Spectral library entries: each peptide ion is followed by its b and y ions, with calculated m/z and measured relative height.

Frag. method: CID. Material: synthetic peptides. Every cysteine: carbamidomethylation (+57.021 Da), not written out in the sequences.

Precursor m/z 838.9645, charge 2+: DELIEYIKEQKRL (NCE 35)
245.077 , 12 "b2"
288.203 , 7 "y2"
358.161 , 35 "b3"
401.251 , 2 "y6^2"
416.298 , 8 "y3"
457.793 , 2 "y7^2"
471.245 , 10 "b4"
502.769 , 2 "b8^2"
539.324 , 13 "y8^2"
544.357 , 37 "y4"
600.288 , 13 "b5"
603.846 , 29 "y9^2"
660.388 , 42 "y10^2"
673.399 , 74 "y5"
716.930 , 59 "y11^2"
763.351 , 24 "b6"
773.417 , 39 "b12^2"
781.451 , 72 "y12^2"
801.494 , 100 "y6"
876.435 , 11 "b7"
914.578 , 65 "y7"
1004.530 , 1 "b8"
1077.641 , 93 "y8"
1133.573 , 17 "b9"
1206.684 , 94 "y9"
1261.631 , 7 "b10"
1319.768 , 19 "y10"
1389.726 , 9 "b11"
1432.852 , 2 "y11"

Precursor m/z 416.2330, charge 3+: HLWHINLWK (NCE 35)
147.113 , 13 "y1"
223.642 , 13 "y3^2"
251.150 , 33 "b2"
287.648 , 69 "b4^2"
333.192 , 15 "y2"
337.205 , 26 "y5^2"
344.190 , 21 "b5^2"
401.211 , 69 "b6^2"
405.735 , 10 "y6^2"
437.230 , 8 "b3"
446.276 , 18 "y3"
457.753 , 49 "b7^2"
498.774 , 44 "y7^2"
550.793 , 38 "b8^2"
555.316 , 49 "y8^2"
560.319 , 100 "y4"
574.288 , 74 "b4"
673.403 , 44 "y5"
687.373 , 5 "b5"
801.415 , 5 "b6"
810.462 , 8 "y6"
914.500 , 15 "b7"

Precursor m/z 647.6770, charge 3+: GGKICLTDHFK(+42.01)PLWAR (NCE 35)
243.145 , 4 "b3"
246.156 , 2 "y2"
356.229 , 15 "b4"
406.742 , 2 "y6^2"
432.235 , 4 "y3"
480.277 , 7 "y7^2"
491.742 , 7 "b9^2"
516.260 , 8 "b5"
545.319 , 3 "y4"
548.806 , 14 "y8^2"
565.277 , 7 "b10^2"
606.320 , 5 "y9^2"
629.344 , 21 "b6"
642.372 , 56 "y5"
656.844 , 6 "y10^2"
698.856 , 1 "b12^2"
713.385 , 12 "y11^2"
730.392 , 5 "b7"
755.398 , 3 "b13^2"
793.401 , 100 "y12^2"
812.478 , 20 "y6"
845.419 , 8 "b8"
848.437 , 4 "b14^2"
849.943 , 67 "y13^2"
883.956 , 4 "b15^2"
913.990 , 5 "y14^2"
942.501 , 1 "y15^2"
959.546 , 13 "y7"
982.477 , 10 "b9"
1096.605 , 3 "y8"
1129.546 , 2 "b10"
1299.651 , 2 "b11"

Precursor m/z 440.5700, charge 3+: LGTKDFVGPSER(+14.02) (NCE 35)
171.113 , 3 "b2"
189.135 , 2 "y1"
251.635 , 66 "y4^2"
272.160 , 2 "b3"
280.145 , 100 "y5^2"
318.177 , 5 "y2"
329.680 , 4 "y6^2"
331.679 , 1 "b6^2"
381.213 , 27 "b7^2"
400.255 , 29 "b4"
403.214 , 5 "y7^2"
405.209 , 25 "y3"
409.724 , 29 "b8^2"
458.250 , 1 "b9^2"
501.766 , 2 "b10^2"
502.262 , 53 "y4"
515.282 , 1 "b5"
524.775 , 2 "y9^2"
559.283 , 80 "y5"
566.288 , 2 "b11^2"
575.299 , 24 "y10^2"
603.809 , 25 "y11^2"
662.351 , 11 "b6"
761.419 , 42 "b7"
818.441 , 17 "b8"

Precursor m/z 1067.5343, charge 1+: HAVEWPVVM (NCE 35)
308.172 , 2 "b3"
437.214 , 8 "b4"
445.248 , 8 "y4"
623.294 , 68 "b5"
631.327 , 15 "y5"
720.346 , 7 "b6"
760.370 , 2 "y6"
819.415 , 26 "b7"
859.438 , 2 "y7"
918.483 , 100 "b8"

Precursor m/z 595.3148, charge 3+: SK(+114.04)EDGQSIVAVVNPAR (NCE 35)
328.198 , 3 "y6^2"
330.177 , 2 "b2"
343.209 , 19 "y3"
363.716 , 4 "y7^2"
413.251 , 13 "y8^2"
423.683 , 1 "b7^2"
457.252 , 59 "y4"
459.220 , 4 "b3"
469.793 , 1 "y9^2"
480.225 , 16 "b8^2"
513.309 , 1 "y10^2"
529.759 , 30 "b9^2"
556.320 , 100 "y5"
565.278 , 56 "b10^2"
574.247 , 2 "b4"
577.338 , 2 "y11^2"
605.849 , 13 "y12^2"
614.812 , 55 "b11^2"
655.389 , 61 "y6"
664.346 , 26 "b12^2"
721.368 , 26 "b13^2"
726.426 , 45 "y7"
727.884 , 15 "y14^2"
759.327 , 8 "b6"
769.894 , 2 "b14^2"
805.413 , 3 "b15^2"
825.494 , 23 "y8"
846.359 , 4 "b7"
959.443 , 12 "b8"
1058.511 , 4 "b9"
1129.548 , 4 "b10"

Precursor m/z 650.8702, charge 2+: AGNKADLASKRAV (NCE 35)
243.109 , 8 "b3"
345.224 , 15 "y3"
371.204 , 9 "b4"
430.253 , 2 "y8^2"
442.241 , 35 "b5"
473.319 , 10 "y4"
478.762 , 2 "b10^2"
529.819 , 28 "y10^2"
557.268 , 73 "b6"
560.352 , 35 "y5"
586.841 , 84 "y11^2"
592.331 , 21 "b12^2"
615.352 , 10 "y12^2"
631.389 , 44 "y6"
670.352 , 13 "b7"
741.389 , 15 "b8"
744.473 , 100 "y7"
828.421 , 6 "b9"
859.500 , 68 "y8"
930.537 , 86 "y9"
956.516 , 10 "b10"
1058.632 , 6 "y10"

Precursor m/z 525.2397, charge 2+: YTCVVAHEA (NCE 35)
219.098 , 2 "y2"
263.635 , 1 "y5^2"
265.118 , 32 "b2"
356.156 , 28 "y3"
393.184 , 48 "y7^2"
416.195 , 2 "b7^2"
425.149 , 27 "b3"
427.194 , 47 "y4"
443.708 , 11 "y8^2"
480.716 , 67 "b8^2"
623.286 , 19 "b5"
625.330 , 36 "y6"
694.323 , 10 "b6"
785.361 , 100 "y7"
831.382 , 4 "b7"
886.409 , 7 "y8"

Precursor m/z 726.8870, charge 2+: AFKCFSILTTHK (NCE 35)
284.172 , 6 "y2"
347.208 , 7 "b3"
356.721 , 2 "y6^2"
385.219 , 10 "y3"
400.237 , 1 "y7^2"
427.715 , 2 "b7^2"
473.771 , 2 "y8^2"
484.257 , 4 "b8^2"
486.267 , 25 "y4"
507.238 , 32 "b4"
534.781 , 2 "b9^2"
553.787 , 8 "y9^2"
585.305 , 3 "b10^2"
599.351 , 34 "y5"
617.834 , 94 "y10^2"
653.834 , 11 "b11^2"
654.307 , 24 "b5"
691.368 , 16 "y11^2"
712.435 , 21 "y6"
741.339 , 5 "b6"
799.467 , 38 "y7"
854.423 , 13 "b7"
946.536 , 58 "y8"
967.507 , 17 "b8"
1068.555 , 8 "b9"
1106.566 , 100 "y9"
1169.602 , 8 "b10"
1234.661 , 10 "y10"
1306.661 , 10 "b11"

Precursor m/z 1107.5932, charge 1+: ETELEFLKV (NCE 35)
359.265 , 5 "y3"
360.140 , 5 "b3"
473.224 , 23 "b4"
506.334 , 31 "y4"
602.267 , 48 "b5"
635.376 , 13 "y5"
748.460 , 37 "y6"
749.335 , 87 "b6"
862.419 , 100 "b7"
877.503 , 10 "y7"
978.551 , 31 "y8"
990.514 , 27 "b8"

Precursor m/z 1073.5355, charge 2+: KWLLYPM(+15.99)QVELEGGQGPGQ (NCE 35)
358.172 , 6 "y4"
428.266 , 3 "b3"
486.231 , 3 "y5"
541.350 , 12 "b4"
543.252 , 4 "y6"
600.274 , 10 "y7"
652.839 , 3 "b10^2"
704.413 , 42 "b5"
709.381 , 2 "b11^2"
729.316 , 6 "y8"
773.902 , 6 "b12^2"
801.466 , 2 "b6"
802.413 , 2 "b13^2"
830.924 , 4 "b14^2"
842.400 , 11 "y9"
894.953 , 3 "b15^2"
923.464 , 5 "b16^2"
948.501 , 13 "b7"
971.443 , 16 "y10"
971.990 , 7 "b17^2"
1000.501 , 100 "b18^2"
1175.628 , 14 "b9"
1198.570 , 1 "y12"
1304.671 , 11 "b10"
1345.605 , 2 "y13"
1417.755 , 12 "b11"
1442.658 , 55 "y14"
1546.797 , 19 "b12"
1603.819 , 4 "b13"
1605.721 , 15 "y15"
1660.840 , 3 "b14"
1718.805 , 4 "y16"
1788.899 , 13 "b15"
1845.920 , 8 "b16"
1999.995 , 1 "b18"

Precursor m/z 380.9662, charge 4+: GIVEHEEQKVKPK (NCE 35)
147.113 , 3 "y1"
171.113 , 10 "b2"
236.168 , 2 "y4^2"
244.166 , 23 "y2"
270.181 , 2 "b3"
300.216 , 4 "y5^2"
350.845 , 2 "b9^3"
364.245 , 5 "y6^2"
372.261 , 100 "y3"
374.880 , 4 "y9^3"
397.688 , 3 "b7^2"
399.224 , 2 "b4"
426.566 , 1 "b11^3"
458.917 , 57 "b12^3"
461.717 , 20 "b8^2"
471.329 , 11 "y4"
488.612 , 4 "y12^3"
525.764 , 10 "b9^2"
536.283 , 4 "b5"
575.299 , 3 "b10^2"
599.424 , 3 "y5"
639.346 , 1 "b11^2"
665.325 , 1 "b6"
794.368 , 1 "b7"
922.427 , 1 "b8"

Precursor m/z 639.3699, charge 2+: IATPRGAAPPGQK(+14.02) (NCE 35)
286.176 , 3 "b3"
289.187 , 5 "y2"
341.698 , 1 "y7^2"
346.208 , 5 "y3"
370.208 , 1 "y8^2"
383.229 , 4 "b4"
418.243 , 5 "b9^2"
443.261 , 27 "y4"
448.259 , 2 "y9^2"
466.769 , 4 "b10^2"
495.280 , 9 "b11^2"
496.785 , 42 "y10^2"
539.330 , 20 "b5"
540.314 , 85 "y5"
547.309 , 29 "y11^2"
559.309 , 9 "b12^2"
582.828 , 20 "y12^2"
596.352 , 9 "b6"
611.351 , 36 "y6"
667.389 , 10 "b7"
682.388 , 5 "y7"
738.426 , 100 "b8"
739.410 , 49 "y8"
835.478 , 18 "b9"
895.511 , 2 "y9"
932.531 , 3 "b10"
989.553 , 27 "b11"
992.564 , 14 "y10"
1093.611 , 4 "y11"
1117.611 , 55 "b12"
1164.648 , 1 "y12"

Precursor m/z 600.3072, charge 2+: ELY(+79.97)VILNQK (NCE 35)
243.134 , 6 "b2"
275.171 , 10 "y2"
357.729 , 2 "y6^2"
389.214 , 84 "y3"
479.244 , 10 "y7^2"
486.164 , 6 "b3"
502.298 , 100 "y4"
535.786 , 1 "y8^2"
585.232 , 3 "b4"
615.382 , 54 "y5"
698.316 , 6 "b5"
714.451 , 19 "y6"
811.400 , 8 "b6"
925.443 , 2 "b7"
957.481 , 15 "y7"
1053.502 , 2 "b8"